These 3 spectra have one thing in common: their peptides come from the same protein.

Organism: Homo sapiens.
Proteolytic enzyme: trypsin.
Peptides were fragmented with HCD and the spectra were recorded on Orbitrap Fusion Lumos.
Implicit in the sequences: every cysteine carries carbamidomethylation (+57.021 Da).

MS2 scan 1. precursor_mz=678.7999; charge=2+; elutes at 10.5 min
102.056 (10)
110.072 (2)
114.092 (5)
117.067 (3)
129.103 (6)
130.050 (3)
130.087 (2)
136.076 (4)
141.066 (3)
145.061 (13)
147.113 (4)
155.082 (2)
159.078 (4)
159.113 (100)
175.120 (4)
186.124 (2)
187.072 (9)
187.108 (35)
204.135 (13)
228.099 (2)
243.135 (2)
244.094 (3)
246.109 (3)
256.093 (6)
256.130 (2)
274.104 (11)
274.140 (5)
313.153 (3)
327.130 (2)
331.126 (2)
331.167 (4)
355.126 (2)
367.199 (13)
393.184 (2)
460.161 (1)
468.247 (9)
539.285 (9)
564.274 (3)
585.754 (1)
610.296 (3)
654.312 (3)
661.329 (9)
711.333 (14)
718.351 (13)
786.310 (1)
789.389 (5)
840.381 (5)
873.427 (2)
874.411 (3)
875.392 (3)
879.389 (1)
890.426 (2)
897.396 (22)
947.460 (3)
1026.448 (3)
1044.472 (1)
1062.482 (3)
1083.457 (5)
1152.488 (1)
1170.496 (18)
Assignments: 102.056 (immonium E); 117.067 (int(SG-CO)); 129.103 (y1-H2O); 130.087 (y1-NH3); 136.076 (immonium Y); 145.061 (int(SG)); 147.113 (y1); 159.078 (int(GE-CO)); 159.113 (a2); 186.124 (y2-H2O); 187.072 (int(GE)); 187.108 (b2); 204.135 (y2); 244.094 (int(GEG)); 256.093 (int(SGE-H2O)); 256.130 (b3-H2O); 274.104 (int(SGE)); 274.140 (b3); 313.153 (b4-H2O); 331.126 (int(SGEG)); 367.199 (y3); 468.247 (y4); 539.285 (y5); 585.754 (y12(2+)); 654.312 (y6); 711.333 (y7); 840.381 (y8); 879.389 (y9-H2O); 897.396 (y9); 1026.448 (y10); 1083.457 (y11); 1152.488 (y12-H2O); 1170.496 (y12)
Call: SVSGEGEGDATYGK, probability 99%

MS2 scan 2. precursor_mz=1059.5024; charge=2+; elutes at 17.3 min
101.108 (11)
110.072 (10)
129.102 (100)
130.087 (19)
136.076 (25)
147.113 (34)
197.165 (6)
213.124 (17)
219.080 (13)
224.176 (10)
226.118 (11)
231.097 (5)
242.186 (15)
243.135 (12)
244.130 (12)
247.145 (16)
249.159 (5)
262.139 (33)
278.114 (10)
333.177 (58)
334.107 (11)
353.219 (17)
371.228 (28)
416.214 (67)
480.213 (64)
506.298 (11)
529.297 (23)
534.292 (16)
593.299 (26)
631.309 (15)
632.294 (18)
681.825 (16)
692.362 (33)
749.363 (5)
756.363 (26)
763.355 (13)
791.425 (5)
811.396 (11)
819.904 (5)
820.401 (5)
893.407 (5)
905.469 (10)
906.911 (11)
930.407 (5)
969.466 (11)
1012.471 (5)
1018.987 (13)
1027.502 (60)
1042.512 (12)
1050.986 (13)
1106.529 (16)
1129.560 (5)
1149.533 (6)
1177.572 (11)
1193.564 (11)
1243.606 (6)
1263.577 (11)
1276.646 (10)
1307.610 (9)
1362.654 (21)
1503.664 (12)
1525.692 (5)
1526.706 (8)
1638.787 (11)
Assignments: 101.108 (a1); 110.072 (immonium H); 129.102 (y1-H2O); 130.087 (y1-NH3); 136.076 (immonium Y); 147.113 (y1); 219.080 (int(M[+15.9949]A)); 224.176 (b2-H2O); 242.186 (b2); 243.135 (int(LE)); 244.130 (y2-H2O); 262.139 (y2); 278.114 (int(YN)); 333.177 (y3); 334.107 (int(M[+15.9949]AD)); 353.219 (b3-H2O); 371.228 (b3); 416.214 (y4-CH4SO); 480.213 (y4); 506.298 (a4); 529.297 (y5-CH4SO); 534.292 (b4); 593.299 (y5); 631.309 (b5-NH3); 632.294 (b10(2+)); 681.825 (b11(2+)); 692.362 (y6-CH4SO); 756.363 (y6); 763.355 (b12(2+)); 791.425 (y7-CH4SO); 811.396 (b6); 819.904 (b13(2+)); 820.401 (b13(2+) iso1); 893.407 (b14(2+)); 905.469 (y8-CH4SO); 930.407 (y15-NH3(2+)); 969.466 (y8); 1012.471 (b8); 1027.502 (precursor-CH4SO(2+)); 1050.986 (precursor-NH3(2+)); 1106.529 (y9); 1129.560 (y10-CH4SO); 1149.533 (b9); 1193.564 (y10); 1243.606 (y11-CH4SO); 1263.577 (b10); 1307.610 (y11); 1362.654 (b11); 1525.692 (b12); 1526.706 (b12 iso1); 1638.787 (b13)
Call: KLEYNYNSHNVYIM[+15.9949]ADK, probability 99%

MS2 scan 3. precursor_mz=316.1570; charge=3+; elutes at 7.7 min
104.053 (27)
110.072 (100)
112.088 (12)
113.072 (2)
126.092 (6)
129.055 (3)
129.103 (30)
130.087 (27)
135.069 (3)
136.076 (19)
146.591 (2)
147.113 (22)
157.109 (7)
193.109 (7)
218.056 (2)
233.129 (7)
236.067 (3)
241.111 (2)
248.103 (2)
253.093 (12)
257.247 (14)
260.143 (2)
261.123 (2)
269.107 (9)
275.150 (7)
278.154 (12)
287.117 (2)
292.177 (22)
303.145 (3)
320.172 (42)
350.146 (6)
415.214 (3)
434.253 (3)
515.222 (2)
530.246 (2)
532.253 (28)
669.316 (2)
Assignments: 104.053 (immonium M); 110.072 (immonium H); 112.088 (immonium R-NH3); 129.103 (y1-H2O); 130.087 (y1-NH3); 136.076 (immonium Y); 147.113 (y1); 233.129 (int(YP-CO)); 241.111 (int(HM-CO)); 253.093 (int(DH)); 260.143 (y2-H2O); 261.123 (int(YP)); 269.107 (int(HM)); 278.154 (y2); 292.177 (a2); 303.145 (b2-NH3); 320.172 (b2); 350.146 (int(PDH)); 415.214 (y3); 515.222 (b4-NH3); 530.246 (y4); 532.253 (b4); 669.316 (b5)
Call: RYPDHMK, probability 99%

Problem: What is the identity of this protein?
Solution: Green fluorescent protein (GFP, P42212, Aequorea victoria).

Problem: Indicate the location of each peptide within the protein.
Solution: SVSGEGEGDATYGK (28-41), RYPDHMK (73-79), KLEYNYNSHNVYIMADK (140-156).

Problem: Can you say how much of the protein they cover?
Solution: The protein has 238 residues and they cover 38 of them (16%).